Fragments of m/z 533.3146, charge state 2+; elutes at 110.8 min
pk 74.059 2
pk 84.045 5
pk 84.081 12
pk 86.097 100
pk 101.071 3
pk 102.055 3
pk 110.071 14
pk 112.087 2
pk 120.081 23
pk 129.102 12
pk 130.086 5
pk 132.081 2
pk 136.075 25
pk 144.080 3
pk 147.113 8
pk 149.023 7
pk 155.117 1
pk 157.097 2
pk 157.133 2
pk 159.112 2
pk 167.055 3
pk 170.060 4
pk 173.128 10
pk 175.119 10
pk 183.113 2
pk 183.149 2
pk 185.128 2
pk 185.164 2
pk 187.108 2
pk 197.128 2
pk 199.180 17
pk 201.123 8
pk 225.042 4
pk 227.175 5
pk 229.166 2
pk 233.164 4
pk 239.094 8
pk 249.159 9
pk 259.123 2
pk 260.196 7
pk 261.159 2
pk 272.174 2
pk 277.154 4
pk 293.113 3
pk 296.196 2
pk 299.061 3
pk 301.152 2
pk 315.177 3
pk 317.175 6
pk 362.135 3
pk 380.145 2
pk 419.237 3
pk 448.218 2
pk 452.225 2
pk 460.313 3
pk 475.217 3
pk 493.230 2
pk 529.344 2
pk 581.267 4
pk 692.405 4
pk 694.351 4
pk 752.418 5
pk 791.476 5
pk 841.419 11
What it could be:
* LSIYESILK: confident
Modifications: none
Calculated mass: 1064.6118 Da
Error: +2.7 ppm
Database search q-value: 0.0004
Protein: Signal recognition particle subunit SRP68 (G4VPU6)
Protein positions: 290-298
Protein's organism: Schistosoma mansoni
Observed mass: 1064.615 Da
Matched peaks:
* 86.10 = immonium L/I
* 136.08 = immonium Y
* 199.18 = int(IL-CO)
* 129.10 = y_1-H2O
* 84.08 = immonium K-NH3
* 173.13 = a_2
* 249.16 = int(IY-CO)
* 201.12 = b_2
* 147.11 = y_1
* 260.20 = y_2
* 130.09 = y_1-NH3
* 227.18 = int(IL)
* 84.05 = immonium E-H2O
* 752.42 = y_6
* 277.15 = int(IY)
* 362.14 = int(YES-H2O)
* 102.06 = immonium E
* 293.11 = int(YE)
* 460.31 = y_4
* 380.15 = int(YES)
* 183.11 = b_2-H2O
* 493.23 = int(SIYE)
* 296.20 = b_3-H2O

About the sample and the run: Species of origin: Schistosoma mansoni. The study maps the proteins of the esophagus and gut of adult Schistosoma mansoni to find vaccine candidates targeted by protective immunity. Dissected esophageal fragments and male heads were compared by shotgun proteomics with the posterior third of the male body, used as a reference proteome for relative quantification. The sample was digested using trypsin.